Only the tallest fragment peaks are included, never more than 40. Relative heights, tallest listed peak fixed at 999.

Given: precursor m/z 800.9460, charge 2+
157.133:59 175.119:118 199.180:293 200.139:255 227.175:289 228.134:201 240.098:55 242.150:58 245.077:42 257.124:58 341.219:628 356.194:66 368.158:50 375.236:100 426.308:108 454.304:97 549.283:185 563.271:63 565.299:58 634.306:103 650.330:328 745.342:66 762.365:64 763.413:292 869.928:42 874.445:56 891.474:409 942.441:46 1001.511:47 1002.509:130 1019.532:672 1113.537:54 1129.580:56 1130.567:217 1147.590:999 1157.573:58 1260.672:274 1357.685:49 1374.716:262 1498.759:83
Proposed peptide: LLNIQQQLTC(pam)SLR
Match confidence: 90%
Mods: propionamide on C10 | Formula: C68H121N21O21S | Theoretical neutral mass: 1599.8767 Da | Precursor mass error: +0.5 ppm | Cleavages seen: 10 of 12 | Organism: Homo sapiens | Residues whose order the peaks leave open: S11-L12
Identified fragments: y9 at 1147.590, y8 at 1019.532, b3 at 341.219, y7 at 891.474, y5 at 650.330, a2 at 199.180, y6 at 763.413, b2 at 227.175, y10 at 1260.672, y11 at 1374.716, internal-LN-CO at 200.139, y9-NH3 at 1130.567, internal-LN at 228.134, y4 at 549.283, y8-NH3 at 1002.509, y1 at 175.119, a4 at 426.308, y3 at 375.236, b4 at 454.304, internal-NIQ at 356.194, internal-IQ at 242.150, internal-QQ at 257.124, y9-H2O++ at 565.299, y9-H2O at 1129.580, y7-NH3 at 874.445, y11-NH3 at 1357.685, y8-H2O at 1001.511

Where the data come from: Sampled organism(s): Homo sapiens. Sample details: strain: HEK-293T; material: cells; genotype: Flag empty vector; treatment: anti-Flag immunoprecipitation; time: 48 h after transfection; extract: Flag M2-agarose pull-down, SDS-PAGE. Proteins were proteolysed with trypsin. Fragmentation by HCD; spectra measured on Orbitrap Fusion Lumos.